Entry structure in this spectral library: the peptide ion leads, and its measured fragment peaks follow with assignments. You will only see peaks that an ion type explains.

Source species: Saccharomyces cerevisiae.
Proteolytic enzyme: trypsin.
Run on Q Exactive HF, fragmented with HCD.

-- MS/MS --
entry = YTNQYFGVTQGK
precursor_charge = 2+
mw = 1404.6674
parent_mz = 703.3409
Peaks
(129.102,18) (y(1)-18)
(136.076,100) (Imm-Y)
(147.113,13) (y(1))
(204.134,14) (y(2))
(237.123,19) (a(2))
(265.118,39) (b(2))
(433.241,29) (y(4))
(589.332,23) (y(6))
(736.401,21) (y(7))
(899.464,15) (y(8))
Est. probability: 99%

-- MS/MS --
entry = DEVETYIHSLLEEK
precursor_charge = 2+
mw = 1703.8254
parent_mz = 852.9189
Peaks
(102.055,10) (Imm-E)
(110.072,16) (Imm-H)
(129.102,23) (y(1)-18)
(130.086,14) (y(1)-17)
(136.076,18) (Imm-Y)
(147.113,20) (y(1))
(201.123,17) (SL internal)
(215.139,12) (LE-28 internal)
(217.082,32) (a(2))
(229.118,21) (EV internal)
(243.134,13) (LE internal)
(245.076,100) (b(2))
(258.145,18) (y(2)-18)
(276.156,15) (y(2))
(344.145,22) (b(3))
(387.189,11) (y(3)-18)
(718.401,19) (y(6))
(855.457,32) (y(7))
(968.543,15) (y(8))
(1131.608,13) (y(9))
(1232.648,16) (y(10))
(1361.706,11) (y(11))
Est. probability: 99%

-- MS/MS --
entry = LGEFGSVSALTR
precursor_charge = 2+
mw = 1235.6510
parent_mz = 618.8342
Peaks
(102.055,42) (Imm-E)
(120.081,71) (Imm-F)
(171.113,55) (b(2))
(175.119,23) (y(1))
(300.155,42) (b(3))
(547.320,50) (y(5))
(646.391,26) (y(6))
(733.417,30) (y(7))
(790.443,100) (y(8))
(937.511,67) (y(9))
(1123.574,32) (y(11))
Est. probability: 99%

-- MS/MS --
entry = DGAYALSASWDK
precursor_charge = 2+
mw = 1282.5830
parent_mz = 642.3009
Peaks
(129.102,58) (y(1)-18)
(136.076,100) (Imm-Y)
(147.113,28) (y(1))
(159.092,28) (Imm-W)
(173.056,50) (b(2))
(244.093,49) (b(3))
(448.222,19) (y(3))
(693.319,35) (y(6))
(806.405,25) (y(7))
(877.440,28) (y(8))
Est. probability: 99%